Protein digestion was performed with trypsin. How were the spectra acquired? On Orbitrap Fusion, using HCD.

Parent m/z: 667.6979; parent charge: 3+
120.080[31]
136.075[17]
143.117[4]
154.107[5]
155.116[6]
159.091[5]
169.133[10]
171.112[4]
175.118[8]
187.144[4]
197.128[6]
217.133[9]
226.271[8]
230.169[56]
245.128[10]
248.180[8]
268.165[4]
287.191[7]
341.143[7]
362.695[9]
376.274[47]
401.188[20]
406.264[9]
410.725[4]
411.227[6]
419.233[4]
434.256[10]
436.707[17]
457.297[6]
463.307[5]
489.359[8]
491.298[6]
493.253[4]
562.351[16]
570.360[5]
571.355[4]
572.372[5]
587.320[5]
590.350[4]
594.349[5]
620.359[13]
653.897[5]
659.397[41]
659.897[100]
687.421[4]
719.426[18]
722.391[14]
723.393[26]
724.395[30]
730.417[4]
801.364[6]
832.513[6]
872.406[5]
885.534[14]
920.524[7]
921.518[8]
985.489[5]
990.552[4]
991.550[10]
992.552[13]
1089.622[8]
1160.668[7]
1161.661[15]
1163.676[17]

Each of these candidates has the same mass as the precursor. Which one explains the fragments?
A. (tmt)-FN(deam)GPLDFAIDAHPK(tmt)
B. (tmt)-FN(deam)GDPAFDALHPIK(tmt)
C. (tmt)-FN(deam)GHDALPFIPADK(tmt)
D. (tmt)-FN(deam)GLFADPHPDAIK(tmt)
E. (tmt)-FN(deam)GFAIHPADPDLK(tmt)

(tmt)-FN(deam)GHDALPFIPADK(tmt), listed as C.

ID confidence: fairly high, 95%
Matched peaks: 120.080 -> imm F, 230.169 -> tag ion, 376.274 -> y1+, 401.188 -> b5++, 436.707 -> b6++, 491.298 -> y2+, 493.253 -> b7++, 659.397 -> y4+, 801.364 -> b5+, 872.406 -> b6+, 985.489 -> b7+